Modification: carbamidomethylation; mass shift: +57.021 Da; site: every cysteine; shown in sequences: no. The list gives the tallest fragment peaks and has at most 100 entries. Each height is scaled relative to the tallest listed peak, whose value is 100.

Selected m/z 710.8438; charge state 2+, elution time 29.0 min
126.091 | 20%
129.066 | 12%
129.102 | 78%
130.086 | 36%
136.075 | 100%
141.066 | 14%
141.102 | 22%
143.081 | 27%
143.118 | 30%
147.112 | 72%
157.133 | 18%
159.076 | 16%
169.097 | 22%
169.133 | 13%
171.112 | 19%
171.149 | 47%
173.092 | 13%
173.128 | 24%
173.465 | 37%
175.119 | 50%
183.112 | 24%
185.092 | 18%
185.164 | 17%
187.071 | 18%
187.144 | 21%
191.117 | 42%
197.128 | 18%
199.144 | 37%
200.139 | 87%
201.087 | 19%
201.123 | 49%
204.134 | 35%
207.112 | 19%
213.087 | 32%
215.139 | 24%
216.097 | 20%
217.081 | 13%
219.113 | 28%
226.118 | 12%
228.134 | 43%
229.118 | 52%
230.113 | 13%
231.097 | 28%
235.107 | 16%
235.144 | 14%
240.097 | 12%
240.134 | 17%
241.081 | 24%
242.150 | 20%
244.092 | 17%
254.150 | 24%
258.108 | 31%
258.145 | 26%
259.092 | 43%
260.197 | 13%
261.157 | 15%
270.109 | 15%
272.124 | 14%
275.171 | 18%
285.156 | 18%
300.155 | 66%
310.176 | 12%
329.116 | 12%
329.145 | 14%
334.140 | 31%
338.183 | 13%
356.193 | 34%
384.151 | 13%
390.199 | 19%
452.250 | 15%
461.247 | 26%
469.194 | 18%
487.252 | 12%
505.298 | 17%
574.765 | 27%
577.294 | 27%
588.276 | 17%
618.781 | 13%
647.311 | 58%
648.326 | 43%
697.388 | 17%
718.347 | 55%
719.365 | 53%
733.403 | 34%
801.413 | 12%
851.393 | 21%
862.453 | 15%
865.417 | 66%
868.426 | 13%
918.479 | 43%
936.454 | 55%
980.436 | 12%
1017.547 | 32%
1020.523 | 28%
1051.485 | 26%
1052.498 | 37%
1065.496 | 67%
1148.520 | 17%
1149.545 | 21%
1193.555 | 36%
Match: NLQEAFAGESQAR (confidence 99%)
Mods: none
Molecular formula: C59H93N19O22
Monoisotopic mass: 1419.6743 Da
Intensity explained: 24%
Backbone bonds with an ion: 8 of 12
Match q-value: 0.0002
Neutral mass: 1419.673 Da
Ion assignments: 175.119 (y1), 200.139 (a2), 228.134 (b2), 240.097 (internal AGE-H2O), 258.108 (internal AGE), 329.145 (internal QEA), 338.183 (b3-H2O), 356.193 (b3), 461.247 (y4), 588.276 (y11-H2O^2+), 647.311 (y6), 718.347 (y7), 865.417 (y8), 936.454 (y9), 1065.496 (y10), 1193.555 (y11)

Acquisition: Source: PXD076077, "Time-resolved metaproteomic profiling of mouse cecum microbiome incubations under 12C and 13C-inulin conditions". Peptides were generated by digestion with trypsin. Measured on Orbitrap Fusion (HCD).